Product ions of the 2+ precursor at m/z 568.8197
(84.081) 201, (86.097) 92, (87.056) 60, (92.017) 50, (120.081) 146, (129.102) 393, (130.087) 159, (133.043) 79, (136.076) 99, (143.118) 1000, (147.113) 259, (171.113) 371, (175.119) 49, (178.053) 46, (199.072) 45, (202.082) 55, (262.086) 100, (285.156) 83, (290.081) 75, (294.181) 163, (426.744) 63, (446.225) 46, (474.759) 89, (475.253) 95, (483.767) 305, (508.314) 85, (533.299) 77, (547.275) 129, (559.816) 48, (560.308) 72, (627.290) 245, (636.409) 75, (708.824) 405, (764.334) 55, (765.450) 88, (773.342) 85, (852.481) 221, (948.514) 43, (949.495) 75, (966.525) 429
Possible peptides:
* AVNSEKTLFK	99%
Molecular formula: C51H85N13O16; Calculated monoisotopic mass: 1135.6237 Da; Precursor mass error: +1.0 ppm; Explained intensity: 77%; Bond coverage: 8 of 9
Fragment ions: 84.081 -> K-NH3 immonium | 86.097 -> L/I immonium | 87.056 -> N immonium | 120.081 -> F immonium | 129.102 -> y1-H2O+ | 130.087 -> y1-NH3+ | 143.118 -> a2+ | 147.113 -> y1+ | 171.113 -> b2+ | 202.082 -> int NS | 285.156 -> b3+ | 294.181 -> y2+ | 426.744 -> y7++ | 446.225 -> int SEKT | 474.759 -> y8-H2O++ | 475.253 -> y8-NH3++ | 483.767 -> y8++ | 508.314 -> y4+ | 533.299 -> y9++ | 559.816 -> parent-H2O++ | 560.308 -> parent-NH3++ | 636.409 -> y5+ | 765.450 -> y6+ | 852.481 -> y7+ | 948.514 -> y8-H2O+ | 949.495 -> y8-NH3+ | 966.525 -> y8+

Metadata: The sample derives from Staphylococcus aureus. The study examines how the atypical small RNA RsaC of Staphylococcus aureus controls the oxidative stress response, manganese import and nutritional immunity. Label-free proteomics compared cytoplasmic proteins of tested strains grown for 6 h in BHI or in manganese-depleted (chelex-treated) BHI with or without added MnCl2. Sample details: material: cytoplasmic proteins; method: label-free nanoLC-MS/MS. The peptides result from digestion with trypsin.